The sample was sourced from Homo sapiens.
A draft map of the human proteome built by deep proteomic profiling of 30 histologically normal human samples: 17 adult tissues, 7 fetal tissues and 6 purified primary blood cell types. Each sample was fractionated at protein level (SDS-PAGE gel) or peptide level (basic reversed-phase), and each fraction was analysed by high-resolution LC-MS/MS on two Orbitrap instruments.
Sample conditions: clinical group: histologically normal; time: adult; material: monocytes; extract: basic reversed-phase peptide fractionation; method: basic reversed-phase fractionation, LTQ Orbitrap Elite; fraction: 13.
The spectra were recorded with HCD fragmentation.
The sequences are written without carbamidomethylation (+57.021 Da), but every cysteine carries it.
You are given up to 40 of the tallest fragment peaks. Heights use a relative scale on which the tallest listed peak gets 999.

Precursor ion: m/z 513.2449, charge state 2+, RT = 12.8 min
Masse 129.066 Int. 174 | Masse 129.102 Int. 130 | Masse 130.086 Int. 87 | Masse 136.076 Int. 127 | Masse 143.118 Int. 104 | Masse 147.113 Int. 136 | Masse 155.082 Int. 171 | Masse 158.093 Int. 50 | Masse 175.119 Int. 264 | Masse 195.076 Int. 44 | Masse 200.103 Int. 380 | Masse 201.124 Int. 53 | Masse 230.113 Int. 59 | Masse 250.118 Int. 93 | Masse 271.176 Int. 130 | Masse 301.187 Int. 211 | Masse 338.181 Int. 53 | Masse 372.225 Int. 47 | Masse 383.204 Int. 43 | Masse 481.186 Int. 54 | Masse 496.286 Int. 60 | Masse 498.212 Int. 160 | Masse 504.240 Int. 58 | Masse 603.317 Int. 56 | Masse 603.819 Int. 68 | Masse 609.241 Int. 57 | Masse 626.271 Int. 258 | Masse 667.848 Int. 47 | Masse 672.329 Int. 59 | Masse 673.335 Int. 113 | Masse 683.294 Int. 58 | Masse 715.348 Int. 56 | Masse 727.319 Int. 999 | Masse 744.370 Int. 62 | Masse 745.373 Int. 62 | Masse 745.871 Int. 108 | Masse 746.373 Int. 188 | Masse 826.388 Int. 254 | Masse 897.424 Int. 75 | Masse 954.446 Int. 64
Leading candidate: AGAVTQCYR
Posterior probability: 99%
Calculated mass: 1024.4760 Da
Bonds covered: 8 of 8
Source protein: Large ribosomal subunit protein eL20 (RPL18A, Q02543)
Position in protein: 103-111
Species: Homo sapiens
Order taken from the database: none
Peak assignments: b2 (129.066), immonium Y (136.076), y1-NH3 (158.093), y1 (175.119), b3 (200.103), VT internal (201.124), TQ internal (230.113), y2 (338.181), y3-NH3 (481.186), y3 (498.212), precursor-H2O++ (504.240), y4-NH3 (609.241), y4 (626.271), y5 (727.319), y6 (826.388), y7 (897.424), y8 (954.446)